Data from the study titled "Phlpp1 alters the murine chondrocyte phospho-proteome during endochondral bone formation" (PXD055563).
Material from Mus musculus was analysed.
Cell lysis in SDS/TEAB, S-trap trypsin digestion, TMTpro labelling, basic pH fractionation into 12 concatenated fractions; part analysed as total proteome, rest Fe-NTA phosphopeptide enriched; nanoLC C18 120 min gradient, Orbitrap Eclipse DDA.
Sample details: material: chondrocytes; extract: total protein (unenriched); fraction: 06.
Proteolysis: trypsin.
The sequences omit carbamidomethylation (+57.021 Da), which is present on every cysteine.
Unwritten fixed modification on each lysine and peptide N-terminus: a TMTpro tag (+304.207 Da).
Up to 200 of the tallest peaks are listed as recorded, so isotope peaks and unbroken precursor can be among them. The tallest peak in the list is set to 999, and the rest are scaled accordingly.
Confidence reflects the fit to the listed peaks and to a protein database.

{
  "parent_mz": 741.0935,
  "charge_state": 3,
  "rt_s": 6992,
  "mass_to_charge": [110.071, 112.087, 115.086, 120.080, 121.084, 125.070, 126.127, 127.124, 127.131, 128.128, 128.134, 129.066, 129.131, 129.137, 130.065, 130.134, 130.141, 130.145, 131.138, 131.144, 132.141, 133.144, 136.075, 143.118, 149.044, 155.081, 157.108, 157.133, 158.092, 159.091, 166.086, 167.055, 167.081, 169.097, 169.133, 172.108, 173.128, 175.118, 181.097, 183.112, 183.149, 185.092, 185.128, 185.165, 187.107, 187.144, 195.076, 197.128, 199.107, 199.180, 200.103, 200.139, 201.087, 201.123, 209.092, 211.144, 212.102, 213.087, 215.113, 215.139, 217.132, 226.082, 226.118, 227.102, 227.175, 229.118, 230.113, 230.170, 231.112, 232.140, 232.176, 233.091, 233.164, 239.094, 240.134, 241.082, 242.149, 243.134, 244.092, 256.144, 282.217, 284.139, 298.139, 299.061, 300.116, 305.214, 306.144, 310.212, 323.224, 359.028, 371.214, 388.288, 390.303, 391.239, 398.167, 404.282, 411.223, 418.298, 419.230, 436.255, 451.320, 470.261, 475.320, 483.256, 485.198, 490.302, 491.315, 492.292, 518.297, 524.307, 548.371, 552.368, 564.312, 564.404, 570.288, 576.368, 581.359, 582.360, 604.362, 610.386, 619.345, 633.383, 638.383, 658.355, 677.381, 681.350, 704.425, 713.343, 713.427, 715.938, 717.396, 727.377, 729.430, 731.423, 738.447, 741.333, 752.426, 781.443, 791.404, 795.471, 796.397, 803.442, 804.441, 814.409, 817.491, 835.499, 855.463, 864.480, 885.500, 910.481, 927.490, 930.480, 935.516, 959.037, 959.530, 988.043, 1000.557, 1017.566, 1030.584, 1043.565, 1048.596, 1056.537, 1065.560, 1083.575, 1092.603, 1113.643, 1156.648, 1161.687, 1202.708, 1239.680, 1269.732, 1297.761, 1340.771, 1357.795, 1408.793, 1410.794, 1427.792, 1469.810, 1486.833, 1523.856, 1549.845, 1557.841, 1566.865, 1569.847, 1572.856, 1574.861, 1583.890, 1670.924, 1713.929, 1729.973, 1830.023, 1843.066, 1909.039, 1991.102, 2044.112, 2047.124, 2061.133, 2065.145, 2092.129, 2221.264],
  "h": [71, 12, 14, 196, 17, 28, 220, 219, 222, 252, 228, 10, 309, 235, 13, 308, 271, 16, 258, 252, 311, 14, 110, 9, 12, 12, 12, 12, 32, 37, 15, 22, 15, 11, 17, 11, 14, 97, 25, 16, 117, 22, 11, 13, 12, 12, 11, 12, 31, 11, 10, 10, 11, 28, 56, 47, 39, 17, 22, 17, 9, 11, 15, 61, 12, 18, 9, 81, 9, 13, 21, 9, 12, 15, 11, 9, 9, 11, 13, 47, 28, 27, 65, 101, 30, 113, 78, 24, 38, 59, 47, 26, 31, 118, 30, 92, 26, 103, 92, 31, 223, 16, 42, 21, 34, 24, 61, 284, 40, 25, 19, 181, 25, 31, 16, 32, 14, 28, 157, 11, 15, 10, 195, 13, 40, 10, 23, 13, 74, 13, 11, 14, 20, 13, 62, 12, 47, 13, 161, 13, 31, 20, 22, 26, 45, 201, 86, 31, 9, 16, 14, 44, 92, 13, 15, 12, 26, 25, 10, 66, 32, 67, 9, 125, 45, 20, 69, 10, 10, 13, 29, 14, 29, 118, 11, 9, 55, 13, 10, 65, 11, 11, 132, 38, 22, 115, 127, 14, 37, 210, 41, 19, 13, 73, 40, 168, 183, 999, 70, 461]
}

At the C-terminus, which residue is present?
Arginine, written R.

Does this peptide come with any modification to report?
No, nothing to report.

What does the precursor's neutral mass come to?
2220.259 Da, the result of (m/z minus 1.00728) times 3.

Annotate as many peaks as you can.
{"112.087": "imm R-NH3", "120.080": "imm F", "121.084": "imm F isotope", "126.127": "reporter", "127.124": "reporter", "127.131": "reporter", "128.128": "reporter", "128.134": "reporter", "129.131": "reporter", "129.137": "reporter", "130.134": "reporter", "130.141": "reporter", "130.145": "reporter", "131.138": "reporter", "131.144": "reporter", "132.141": "reporter", "133.144": "reporter", "157.108": "y1-H2O", "158.092": "y1-NH3", "175.118": "y1", "215.113": "y2-NH3", "232.140": "y2", "298.139": "int PEA", "300.116": "int PSD", "305.214": "cleaved tag", "411.223": "int PEAI", "491.315": "b2", "492.292": "y4", "524.307": "int PEAII", "610.386": "a3", "638.383": "b3", "715.938": "b10 2+", "791.404": "y7", "864.480": "b5", "930.480": "y8-NH3", "935.516": "b6", "1030.584": "b7-H2O", "1043.565": "y9-NH3", "1048.596": "b7", "1156.648": "y10-NH3", "1161.687": "b8", "1269.732": "y11-NH3", "1340.771": "y12-NH3", "1357.795": "y12", "1469.810": "y13-NH3", "1486.833": "y13", "1566.865": "y14-NH3", "1583.890": "y14", "1713.929": "y15-NH3", "1729.973": "b13", "1830.023": "y16", "1843.066": "b14", "2221.264": "precursor"}

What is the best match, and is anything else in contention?
SVFPEAIIIRPSDIFGR
Certainty: near certain

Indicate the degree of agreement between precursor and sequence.
Expected m/z 741.0937; deviation -0.2 ppm.

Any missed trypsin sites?
The peptide contains none.